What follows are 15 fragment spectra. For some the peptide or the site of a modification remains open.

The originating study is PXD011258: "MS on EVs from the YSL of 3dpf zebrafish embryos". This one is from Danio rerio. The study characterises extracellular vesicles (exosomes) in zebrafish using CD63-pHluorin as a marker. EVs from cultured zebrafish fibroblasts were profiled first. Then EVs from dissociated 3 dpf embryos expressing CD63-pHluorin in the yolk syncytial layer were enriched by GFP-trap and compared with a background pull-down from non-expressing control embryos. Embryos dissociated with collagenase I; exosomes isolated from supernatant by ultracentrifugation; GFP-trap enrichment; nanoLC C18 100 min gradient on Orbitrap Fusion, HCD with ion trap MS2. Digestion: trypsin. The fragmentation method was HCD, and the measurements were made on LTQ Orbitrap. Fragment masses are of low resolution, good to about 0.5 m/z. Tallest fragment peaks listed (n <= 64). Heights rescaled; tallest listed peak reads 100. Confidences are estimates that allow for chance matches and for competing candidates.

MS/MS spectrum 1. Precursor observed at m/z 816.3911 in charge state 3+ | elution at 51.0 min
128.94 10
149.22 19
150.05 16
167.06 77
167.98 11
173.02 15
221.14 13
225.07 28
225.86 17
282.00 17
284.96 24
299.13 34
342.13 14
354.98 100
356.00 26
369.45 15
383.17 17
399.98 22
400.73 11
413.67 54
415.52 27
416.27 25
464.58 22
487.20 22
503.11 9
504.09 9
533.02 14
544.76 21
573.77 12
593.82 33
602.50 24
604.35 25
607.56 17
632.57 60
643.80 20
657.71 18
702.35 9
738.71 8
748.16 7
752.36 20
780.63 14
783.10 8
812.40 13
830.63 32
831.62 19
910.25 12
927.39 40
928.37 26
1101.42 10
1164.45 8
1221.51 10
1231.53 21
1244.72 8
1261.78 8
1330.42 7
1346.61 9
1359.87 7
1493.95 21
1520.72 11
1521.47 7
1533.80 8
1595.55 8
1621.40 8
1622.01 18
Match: NRDFVH[Carbamidomethyl]FDDTSEPPTETVRK (prob. 0.35); alternatively other (prob. 0.65)
Peak annotations:
mz,ion
413.67,b6 2+
464.58,y8 2+
544.76,b8 2+
602.50,b9 2+
632.57,y5
830.63,y7
831.62,y7 isotope
927.39,y8
928.37,y8 isotope
1244.72,y11
1359.87,y12
1520.72,b12
1622.01,y14

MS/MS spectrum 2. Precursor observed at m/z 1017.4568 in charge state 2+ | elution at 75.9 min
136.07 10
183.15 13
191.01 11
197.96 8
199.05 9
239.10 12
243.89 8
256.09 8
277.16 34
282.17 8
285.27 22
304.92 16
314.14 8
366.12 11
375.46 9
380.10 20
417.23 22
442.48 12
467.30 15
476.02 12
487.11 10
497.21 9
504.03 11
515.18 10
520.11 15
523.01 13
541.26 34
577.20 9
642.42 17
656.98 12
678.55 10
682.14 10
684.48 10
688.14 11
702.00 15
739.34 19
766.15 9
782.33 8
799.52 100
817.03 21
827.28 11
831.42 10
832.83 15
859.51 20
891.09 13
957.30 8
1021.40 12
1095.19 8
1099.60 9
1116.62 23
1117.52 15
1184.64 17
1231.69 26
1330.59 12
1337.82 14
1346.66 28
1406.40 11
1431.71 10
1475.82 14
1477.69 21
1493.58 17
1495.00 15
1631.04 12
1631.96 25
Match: [Acetyl]-DFVHFDDTSEPPTETVR (prob. 0.85); alternatively other (prob. 0.15)
Modified residues: acetylation on the N-terminus
Formula: C89H128N22O33
Monoisotopic mass: 2032.9014 Da
Peak annotations:
mz,ion
256.09,y2-H2O
277.16,a2
304.92,b2
375.46,y3
541.26,b4
684.48,y6-H2O
688.14,b5
782.33,y7-NH3
799.52,y7
1099.60,y10-NH3
1116.62,y10
1117.52,y10 isotope
1231.69,y11
1346.66,y12
1493.58,y13

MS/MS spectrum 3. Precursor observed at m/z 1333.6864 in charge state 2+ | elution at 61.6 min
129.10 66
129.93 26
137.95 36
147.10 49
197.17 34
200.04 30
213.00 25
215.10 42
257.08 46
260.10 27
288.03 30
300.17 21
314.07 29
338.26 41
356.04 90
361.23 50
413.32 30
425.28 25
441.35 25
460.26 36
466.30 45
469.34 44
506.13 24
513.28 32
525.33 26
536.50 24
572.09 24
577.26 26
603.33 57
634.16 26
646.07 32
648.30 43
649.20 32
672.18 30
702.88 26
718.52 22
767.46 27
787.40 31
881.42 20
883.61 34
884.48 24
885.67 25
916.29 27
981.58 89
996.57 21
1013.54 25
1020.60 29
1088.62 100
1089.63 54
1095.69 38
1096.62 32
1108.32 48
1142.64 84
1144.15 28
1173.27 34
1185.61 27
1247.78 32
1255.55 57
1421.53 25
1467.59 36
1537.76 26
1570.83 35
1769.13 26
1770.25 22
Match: KQVLSNENTQLNSNN[Deamidated]GYLSTVTIK (prob. 0.85); alternatively KQVLSNENTQLNSN[Deamidated]NGYLSTVTIK (prob. 0.10)
Modified residues: deamidation on N15
Formula: C113H188N32O42
Monoisotopic mass: 2665.3559 Da
Peak annotations for the first candidate:
mz,ion
129.10,y1-H2O
147.10,y1
257.08,b2
260.10,y2
338.26,b3-H2O
356.04,b3
361.23,y3
441.35,a4
460.26,y4
469.34,b4
648.30,y6
981.58,y9
996.57,b9-H2O
1142.64,b10
1255.55,b11
1570.83,b14

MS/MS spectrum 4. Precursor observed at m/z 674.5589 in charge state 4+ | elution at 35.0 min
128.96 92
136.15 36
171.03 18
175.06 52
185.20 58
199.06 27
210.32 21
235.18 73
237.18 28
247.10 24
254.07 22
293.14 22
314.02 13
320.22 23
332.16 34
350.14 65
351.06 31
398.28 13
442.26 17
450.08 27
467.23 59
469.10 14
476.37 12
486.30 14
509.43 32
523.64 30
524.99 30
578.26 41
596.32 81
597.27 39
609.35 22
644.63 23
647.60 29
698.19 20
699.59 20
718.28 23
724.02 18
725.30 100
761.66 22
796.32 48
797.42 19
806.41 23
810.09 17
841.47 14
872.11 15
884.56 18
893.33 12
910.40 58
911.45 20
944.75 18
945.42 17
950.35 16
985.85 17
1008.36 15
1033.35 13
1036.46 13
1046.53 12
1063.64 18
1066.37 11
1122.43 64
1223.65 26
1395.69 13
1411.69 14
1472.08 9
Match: LVHPTDKYSNKEC[Carbamidomethyl]PDNAEEYER selected as M+1 (prob. 0.98)
Modified residues: carbamidomethylation on C13
Formula: C114H172N32O42S
Monoisotopic mass: 2693.2028 Da
Peak annotations:
mz,ion
136.15,Y immonium
175.06,y1
185.20,a2
332.16,b6 2+ or b3-H2O
350.14,b3
450.08,y3-NH3
467.23,y3
524.99,b13 3+
578.26,b10 2+ or y4-H2O
596.32,y4
597.27,y4 isotope
725.30,y5
796.32,y6
797.42,y6 isotope
893.33,y7-NH3 or b15 2+
910.40,y7
911.45,y7 isotope
950.35,b16 2+
985.85,b17 2+
1008.36,y8-NH3
1122.43,y9
1395.69,b12-NH3

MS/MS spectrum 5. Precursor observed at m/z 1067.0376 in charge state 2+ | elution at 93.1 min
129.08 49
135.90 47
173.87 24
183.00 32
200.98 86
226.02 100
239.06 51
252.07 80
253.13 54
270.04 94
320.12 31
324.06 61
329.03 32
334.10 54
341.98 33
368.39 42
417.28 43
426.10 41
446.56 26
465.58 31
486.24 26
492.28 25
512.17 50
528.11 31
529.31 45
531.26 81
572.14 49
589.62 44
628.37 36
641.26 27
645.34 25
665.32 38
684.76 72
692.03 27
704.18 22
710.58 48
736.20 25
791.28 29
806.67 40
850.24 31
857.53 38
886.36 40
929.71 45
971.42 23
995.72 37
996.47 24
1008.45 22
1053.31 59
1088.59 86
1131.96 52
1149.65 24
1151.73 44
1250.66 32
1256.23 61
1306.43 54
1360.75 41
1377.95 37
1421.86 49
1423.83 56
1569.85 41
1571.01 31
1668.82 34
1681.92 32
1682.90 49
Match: VTSYLFDGTGYALVNNIER selected as M+1 (prob. 0.90)
Modified residues: none
Formula: C96H146N24O31
Monoisotopic mass: 2131.0586 Da
Peak annotations:
mz,ion
135.90,Y immonium
183.00,b2-H2O
200.98,b2
270.04,b3-H2O
417.28,y3
531.26,y4
645.34,y5
857.53,y7
1008.45,y18-H2O 2+ or y18-NH3 2+
1306.43,y12
1421.86,y13
1681.92,y15

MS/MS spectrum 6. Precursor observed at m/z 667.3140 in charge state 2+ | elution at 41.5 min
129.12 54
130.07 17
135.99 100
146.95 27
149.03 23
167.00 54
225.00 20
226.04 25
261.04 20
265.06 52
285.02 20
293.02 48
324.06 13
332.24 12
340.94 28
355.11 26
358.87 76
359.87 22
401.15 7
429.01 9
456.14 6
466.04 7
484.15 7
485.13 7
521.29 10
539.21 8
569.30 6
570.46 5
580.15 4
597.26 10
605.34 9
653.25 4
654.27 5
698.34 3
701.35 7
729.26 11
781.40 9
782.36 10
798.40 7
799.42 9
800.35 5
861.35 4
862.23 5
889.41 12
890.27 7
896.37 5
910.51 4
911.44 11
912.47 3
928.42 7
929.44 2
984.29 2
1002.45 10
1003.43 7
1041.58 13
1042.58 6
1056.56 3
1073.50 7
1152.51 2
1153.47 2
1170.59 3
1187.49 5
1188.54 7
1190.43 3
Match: YEIEH[Carbamidomethyl]C[Carbamidomethyl]LANK (prob. 0.75); alternatively other (prob. 0.25)
Peak annotations:
mz,ion
129.12,y1-H2O
146.95,y1
261.04,y2
265.06,a2
293.02,b2
332.24,y3
521.29,y8 2+
605.34,y5
701.35,a5
729.26,b5
782.36,y6-NH3
799.42,y6
800.35,y6 isotope
861.35,a6
889.41,b6
890.27,b6 isotope
910.51,y7-H2O
911.44,y7-NH3
912.47,y7-NH3 isotope
928.42,y7
929.44,y7 isotope
984.29,b7-H2O
1002.45,b7
1003.43,b7 isotope
1041.58,y8
1042.58,y8 isotope
1073.50,b8
1152.51,y9-H2O
1187.49,b9

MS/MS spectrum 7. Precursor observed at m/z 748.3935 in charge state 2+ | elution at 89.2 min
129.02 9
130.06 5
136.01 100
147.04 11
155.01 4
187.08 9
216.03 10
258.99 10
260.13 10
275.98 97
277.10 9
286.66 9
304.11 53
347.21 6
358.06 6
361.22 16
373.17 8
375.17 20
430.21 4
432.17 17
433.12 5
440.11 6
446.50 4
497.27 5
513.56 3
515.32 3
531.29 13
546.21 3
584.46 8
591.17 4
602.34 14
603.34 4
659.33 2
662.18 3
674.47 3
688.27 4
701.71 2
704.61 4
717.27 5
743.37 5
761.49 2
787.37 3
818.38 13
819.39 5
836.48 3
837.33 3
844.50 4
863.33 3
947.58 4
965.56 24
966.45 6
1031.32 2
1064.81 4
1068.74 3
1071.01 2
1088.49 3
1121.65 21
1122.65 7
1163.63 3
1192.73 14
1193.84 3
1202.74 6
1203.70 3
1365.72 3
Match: [Delta:H(2)C(2)]-NYAGVFTDAGLTLK (prob. 0.85); alternatively other (prob. 0.15)
Modified residues: an acetaldehyde adduct on the N-terminus
Monoisotopic mass: 1494.7718 Da
Peak annotations:
mz,ion
129.02,y1-H2O
136.01,Y immonium
147.04,y1
260.13,y2
275.98,a2
304.11,b2
347.21,a3
358.06,b3-NH3
361.22,y3
375.17,b3
432.17,b4
433.12,b4 isotope
531.29,y5 or b5
602.34,y6
603.34,y6 isotope
761.49,b7-H2O
818.38,y8
819.39,y8 isotope
965.56,y9
966.45,y9 isotope
1121.65,y11
1122.65,y11 isotope
1192.73,y12
1193.84,y12 isotope

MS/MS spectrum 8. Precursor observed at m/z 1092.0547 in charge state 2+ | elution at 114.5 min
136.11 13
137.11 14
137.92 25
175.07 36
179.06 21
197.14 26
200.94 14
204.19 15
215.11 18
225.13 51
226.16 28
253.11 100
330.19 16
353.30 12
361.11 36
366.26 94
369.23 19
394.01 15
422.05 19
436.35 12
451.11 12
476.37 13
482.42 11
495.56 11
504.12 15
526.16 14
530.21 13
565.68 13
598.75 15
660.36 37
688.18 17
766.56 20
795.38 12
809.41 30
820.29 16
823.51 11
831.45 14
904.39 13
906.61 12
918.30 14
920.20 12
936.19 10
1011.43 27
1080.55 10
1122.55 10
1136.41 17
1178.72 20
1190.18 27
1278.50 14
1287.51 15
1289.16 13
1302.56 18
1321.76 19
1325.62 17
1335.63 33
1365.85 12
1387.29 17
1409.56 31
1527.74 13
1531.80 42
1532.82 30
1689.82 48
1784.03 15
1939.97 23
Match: [Delta:H(2)C(2)]-ILLQGTPVAQMTEDAIDGER (prob. 0.85); alternatively other (prob. 0.15)
Modified residues: an acetaldehyde adduct on the N-terminus
Monoisotopic mass: 2182.0940 Da
Peak annotations:
mz,ion
175.07,y1
225.13,a2
253.11,b2
361.11,y3
366.26,b3
476.37,b4-H2O or y4
660.36,y6
766.56,y14 2+
831.45,b8-NH3
904.39,y8
1136.41,y10
1178.72,b11
1335.63,y12
1531.80,y14
1532.82,y14 isotope
1689.82,y16

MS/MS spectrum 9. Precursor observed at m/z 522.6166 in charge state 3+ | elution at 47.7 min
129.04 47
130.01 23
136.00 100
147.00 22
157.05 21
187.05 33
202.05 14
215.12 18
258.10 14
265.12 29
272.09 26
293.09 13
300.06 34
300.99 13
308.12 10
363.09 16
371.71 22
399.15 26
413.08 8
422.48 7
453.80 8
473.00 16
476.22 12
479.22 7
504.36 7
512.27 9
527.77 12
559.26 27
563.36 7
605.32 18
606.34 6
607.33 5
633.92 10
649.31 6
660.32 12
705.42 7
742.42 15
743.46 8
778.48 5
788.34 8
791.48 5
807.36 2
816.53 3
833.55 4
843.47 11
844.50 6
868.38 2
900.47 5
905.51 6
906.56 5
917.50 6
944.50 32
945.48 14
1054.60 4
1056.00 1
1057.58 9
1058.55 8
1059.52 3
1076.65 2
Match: [Delta:H(2)C(2)]-LC[Carbamidomethyl]VLHEKTPVSEK (prob. 0.90)
Modified residues: an acetaldehyde adduct on the N-terminus and carbamidomethylation on C2
Monoisotopic mass: 1564.8283 Da
Peak annotations:
mz,ion
129.04,y1-H2O
147.00,y1
258.10,y2-H2O
272.09,a2
300.06,b2
363.09,y3
399.15,b3
453.80,b7 2+
476.22,y12 3+
504.36,b8 2+
512.27,b4
527.77,y9 2+
559.26,y5
633.92,y11 2+
649.31,b5
660.32,y6
778.48,b6
788.34,y7
900.47,y8-NH3
917.50,y8
1054.60,y9

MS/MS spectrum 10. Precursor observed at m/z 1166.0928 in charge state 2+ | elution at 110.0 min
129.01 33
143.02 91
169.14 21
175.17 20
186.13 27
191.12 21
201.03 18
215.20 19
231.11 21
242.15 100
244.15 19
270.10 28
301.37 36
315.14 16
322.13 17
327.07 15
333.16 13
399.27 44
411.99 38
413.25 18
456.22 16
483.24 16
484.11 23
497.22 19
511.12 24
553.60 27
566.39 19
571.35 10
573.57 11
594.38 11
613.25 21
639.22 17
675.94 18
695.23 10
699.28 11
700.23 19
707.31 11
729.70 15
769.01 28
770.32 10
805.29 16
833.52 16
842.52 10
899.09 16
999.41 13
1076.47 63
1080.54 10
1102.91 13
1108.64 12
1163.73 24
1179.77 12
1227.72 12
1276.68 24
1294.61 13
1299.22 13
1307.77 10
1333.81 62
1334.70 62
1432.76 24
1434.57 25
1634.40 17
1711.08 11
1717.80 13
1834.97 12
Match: [Carbamidomethyl]-IVEGQDAEVGLSPWQVMLFR (prob. 0.75); alternatively other (prob. 0.25)
Peak annotations:
mz,ion
143.02,a1
175.17,y1
242.15,a2
270.10,b2
322.13,y2
399.27,b3
456.22,b4
566.39,y4 or b5-H2O
639.22,y10 2+
699.28,b6
770.32,b7
1076.47,y8
1163.73,y9
1276.68,y10
1333.81,y11
1334.70,y11 isotope
1432.76,y12

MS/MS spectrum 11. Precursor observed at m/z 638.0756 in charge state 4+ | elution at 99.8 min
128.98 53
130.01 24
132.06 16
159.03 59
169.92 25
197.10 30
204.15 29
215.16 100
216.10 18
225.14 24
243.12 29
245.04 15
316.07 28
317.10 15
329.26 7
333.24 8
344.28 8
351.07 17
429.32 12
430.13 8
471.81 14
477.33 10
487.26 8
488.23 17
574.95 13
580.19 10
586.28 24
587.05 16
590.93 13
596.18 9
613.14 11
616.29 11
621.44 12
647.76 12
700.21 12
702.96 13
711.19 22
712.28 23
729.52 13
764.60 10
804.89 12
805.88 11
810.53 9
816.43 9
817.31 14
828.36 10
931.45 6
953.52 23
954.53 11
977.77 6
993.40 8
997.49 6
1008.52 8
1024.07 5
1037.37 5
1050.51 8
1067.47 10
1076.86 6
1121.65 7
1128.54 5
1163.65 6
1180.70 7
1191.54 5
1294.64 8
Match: [Acetyl]-TVGGKEDVIWELLNHAQEHFGK (prob. 0.90)
Modified residues: acetylation on the N-terminus
Formula: C115H173N31O35
Monoisotopic mass: 2548.2710 Da
Peak annotations:
mz,ion
128.98,y1-H2O
159.03,W immonium
204.15,y2
215.16,a2
225.14,b2-H2O
243.12,b2
329.26,a4
333.24,y3-H2O
351.07,y3
477.33,y8 2+
488.23,y4
574.95,y14 3+
586.28,a6
590.93,y10 2+
647.76,y11 2+
702.96,y12-H2O 2+
712.28,b7-NH3 or y12 2+
804.89,y13 2+
816.43,y7
828.36,b8
953.52,y8
954.53,y8 isotope
1024.07,y17-H2O 2+
1050.51,y9-NH3
1067.47,y9
1163.65,y10-NH3
1180.70,y10

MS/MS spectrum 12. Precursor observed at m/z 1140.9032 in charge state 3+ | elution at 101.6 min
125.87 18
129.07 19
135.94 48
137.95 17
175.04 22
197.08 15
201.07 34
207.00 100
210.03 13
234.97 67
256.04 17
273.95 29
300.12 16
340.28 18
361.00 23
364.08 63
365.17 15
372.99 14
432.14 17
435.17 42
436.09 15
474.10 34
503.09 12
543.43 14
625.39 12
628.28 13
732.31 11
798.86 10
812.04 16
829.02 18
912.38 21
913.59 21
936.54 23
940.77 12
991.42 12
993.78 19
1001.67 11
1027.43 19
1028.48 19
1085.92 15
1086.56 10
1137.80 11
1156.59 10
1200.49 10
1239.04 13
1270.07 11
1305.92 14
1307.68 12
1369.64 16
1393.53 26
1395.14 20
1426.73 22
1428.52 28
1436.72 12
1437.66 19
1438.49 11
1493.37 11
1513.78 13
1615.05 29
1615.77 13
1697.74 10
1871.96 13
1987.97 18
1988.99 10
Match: AYEAISGTDILDAIDKETSGTLKDC[Carbamidomethyl]YTTLVR selected as M+1 (prob. 0.99)
Modified residues: carbamidomethylation on C25
Formula: C147H239N37O54S
Monoisotopic mass: 3418.6814 Da
Peak annotations:
mz,ion
135.94,Y immonium
175.04,y1
207.00,a2
234.97,b2
256.04,y2-H2O
273.95,y2
364.08,b3
365.17,b3 isotope
435.17,b4
436.09,b4 isotope
625.39,b12 2+
912.38,y7
936.54,y16 2+
993.78,y17 2+
1027.43,y8
1085.92,y19 2+
1200.49,y21 2+
1369.64,y11
1393.53,y25 2+
1426.73,y12
1436.72,y26 2+
1493.37,y27 2+
1513.78,y13
1871.96,y16

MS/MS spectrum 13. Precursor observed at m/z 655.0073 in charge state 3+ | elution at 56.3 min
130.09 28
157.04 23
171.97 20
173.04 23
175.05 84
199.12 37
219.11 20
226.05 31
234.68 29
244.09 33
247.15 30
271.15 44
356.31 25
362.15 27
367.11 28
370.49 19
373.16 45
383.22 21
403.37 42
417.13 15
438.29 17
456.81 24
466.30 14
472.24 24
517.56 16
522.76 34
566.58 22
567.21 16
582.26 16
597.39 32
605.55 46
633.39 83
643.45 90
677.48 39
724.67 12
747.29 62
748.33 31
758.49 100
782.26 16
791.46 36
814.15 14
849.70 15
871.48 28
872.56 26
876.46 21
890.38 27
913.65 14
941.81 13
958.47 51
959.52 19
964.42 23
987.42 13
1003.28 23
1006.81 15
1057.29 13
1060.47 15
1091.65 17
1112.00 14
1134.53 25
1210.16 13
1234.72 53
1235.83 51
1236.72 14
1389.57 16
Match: RVFTENEQSLDGNVVVR selected as M+1 (prob. 0.99)
Modified residues: none
Formula: C83H136N26O29
Monoisotopic mass: 1960.9967 Da
Peak annotations:
mz,ion
157.04,y1-H2O
175.05,y1
356.31,y3-NH3
373.16,y3
403.37,b3
472.24,y4
633.39,b5
643.45,y6
747.29,b6
748.33,b6 isotope
758.49,y7
871.48,y8
876.46,b7
958.47,y9
959.52,y9 isotope
1091.65,b9

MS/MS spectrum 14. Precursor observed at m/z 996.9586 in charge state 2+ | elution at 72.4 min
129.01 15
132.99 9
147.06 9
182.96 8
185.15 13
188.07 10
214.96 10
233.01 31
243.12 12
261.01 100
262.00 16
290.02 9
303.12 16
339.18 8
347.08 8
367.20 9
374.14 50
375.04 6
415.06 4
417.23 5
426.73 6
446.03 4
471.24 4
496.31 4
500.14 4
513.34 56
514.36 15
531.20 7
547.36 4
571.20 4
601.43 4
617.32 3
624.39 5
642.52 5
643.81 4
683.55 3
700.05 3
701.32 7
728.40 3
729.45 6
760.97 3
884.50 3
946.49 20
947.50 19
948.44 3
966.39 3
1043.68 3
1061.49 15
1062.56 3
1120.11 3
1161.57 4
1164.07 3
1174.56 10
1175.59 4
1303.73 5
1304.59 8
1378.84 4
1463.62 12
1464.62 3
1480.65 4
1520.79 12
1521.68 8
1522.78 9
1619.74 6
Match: MELVGC[Carbamidomethyl]ELN[Deamidated]GC[Carbamidomethyl]SEPLGVK (prob. 0.98)
Modified residues: carbamidomethylation on C6, deamidation on N9 and carbamidomethylation on C11
Formula: C82H137N21O30S3
Monoisotopic mass: 1991.9002 Da
Peak annotations:
mz,ion
129.01,y1-H2O
147.06,y1
233.01,a2
243.12,b2-H2O
261.01,b2
303.12,y3
374.14,b3
375.04,b3 isotope
496.31,y5-NH3
513.34,y5
514.36,y5 isotope
531.20,y10 2+
624.39,y6-H2O
642.52,y6
729.45,y7
760.97,y14 2+
946.49,y9
1061.49,y10
1062.56,y10 isotope
1174.56,y11
1175.59,y11 isotope
1303.73,y12
1463.62,y13
1464.62,y13 isotope
1480.65,b13
1520.79,y14
1521.68,y14 isotope
1619.74,y15

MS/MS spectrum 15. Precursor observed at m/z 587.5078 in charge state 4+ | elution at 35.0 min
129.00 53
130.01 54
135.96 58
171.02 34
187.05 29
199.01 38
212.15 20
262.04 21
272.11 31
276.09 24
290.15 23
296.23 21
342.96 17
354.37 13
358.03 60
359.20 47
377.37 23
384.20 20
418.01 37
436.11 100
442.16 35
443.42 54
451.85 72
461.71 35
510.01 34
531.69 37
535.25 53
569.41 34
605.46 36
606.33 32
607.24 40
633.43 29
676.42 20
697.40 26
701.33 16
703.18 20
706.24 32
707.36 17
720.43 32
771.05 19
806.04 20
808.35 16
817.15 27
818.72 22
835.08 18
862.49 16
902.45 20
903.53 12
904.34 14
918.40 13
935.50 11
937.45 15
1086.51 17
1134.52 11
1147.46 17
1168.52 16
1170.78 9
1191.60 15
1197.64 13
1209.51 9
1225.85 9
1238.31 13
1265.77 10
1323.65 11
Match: [Acetyl]-KYRNPSNC[Carbamidomethyl]YGEESNAVC[Carbamidomethyl]EK (prob. 0.85); alternatively other (prob. 0.15)
Modified residues: acetylation on the N-terminus, carbamidomethylation on C8 and carbamidomethylation on C17
Formula: C96H147N29O36S2
Monoisotopic mass: 2346.0005 Da
Peak annotations:
mz,ion
129.00,y1-H2O
135.96,Y immonium
171.02,b1
276.09,y2
436.11,y3
451.85,b7 2+
531.69,b8 2+
535.25,y4
697.40,b11-H2O 2+
701.33,b5
706.24,b11 2+
720.43,y6
771.05,b12 2+
862.49,b14-H2O 2+
902.45,b7
903.53,b7 isotope
918.40,y8-H2O